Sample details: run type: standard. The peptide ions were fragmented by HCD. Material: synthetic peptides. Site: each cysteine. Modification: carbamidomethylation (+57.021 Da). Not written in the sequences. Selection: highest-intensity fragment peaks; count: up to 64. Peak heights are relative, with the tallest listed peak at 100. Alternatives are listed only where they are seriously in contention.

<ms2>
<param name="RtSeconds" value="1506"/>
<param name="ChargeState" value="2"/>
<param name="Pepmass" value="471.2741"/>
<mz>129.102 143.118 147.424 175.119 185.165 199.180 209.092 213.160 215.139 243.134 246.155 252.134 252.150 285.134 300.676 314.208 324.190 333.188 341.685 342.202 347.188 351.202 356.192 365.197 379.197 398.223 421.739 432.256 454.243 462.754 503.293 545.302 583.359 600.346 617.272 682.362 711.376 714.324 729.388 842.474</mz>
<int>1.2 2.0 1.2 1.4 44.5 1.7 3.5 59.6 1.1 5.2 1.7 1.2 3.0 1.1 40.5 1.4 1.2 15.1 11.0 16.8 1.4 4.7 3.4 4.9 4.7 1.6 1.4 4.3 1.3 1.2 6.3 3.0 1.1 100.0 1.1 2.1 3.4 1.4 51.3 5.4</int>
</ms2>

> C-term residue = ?
R = arginine.

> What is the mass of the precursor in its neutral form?
940.534 Da, found by subtracting 1.00728 from the m/z and multiplying the difference by 2.

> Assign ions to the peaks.
175.12 [y1] | 246.16 [y2] | 333.19 [y3] | 432.26 [y4] | 503.29 [y5] | 252.15 [y5(2+)] | 600.35 [y6] | 300.68 [y6(2+)] | 729.39 [y7] | 365.20 [y7(2+)] | 842.47 [y8] | 421.74 [y8(2+)] | 213.16 [b2] | 342.20 [b3] | 711.38 [y7-H2O] | 356.19 [y7-H2O(2+)] | 324.19 [b3-H2O] | 185.17 [a2] | 314.21 [a3] | 215.14 [internal LE-CO] | 243.13 [internal LE]

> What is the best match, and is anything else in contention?
VLEPAVSAR
Conf.: very strong
Alternatives: n/a

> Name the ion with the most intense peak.
Ion y6 is the peak at m/z 600.346: the last 6 residues (PAVSAR), charge 1+.

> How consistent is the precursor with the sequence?
The calculated m/z equals 471.2744; accordingly, the error equals -0.6 ppm.

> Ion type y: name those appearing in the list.
y1, y2, y3, y4, y5, y6, y7 and y8.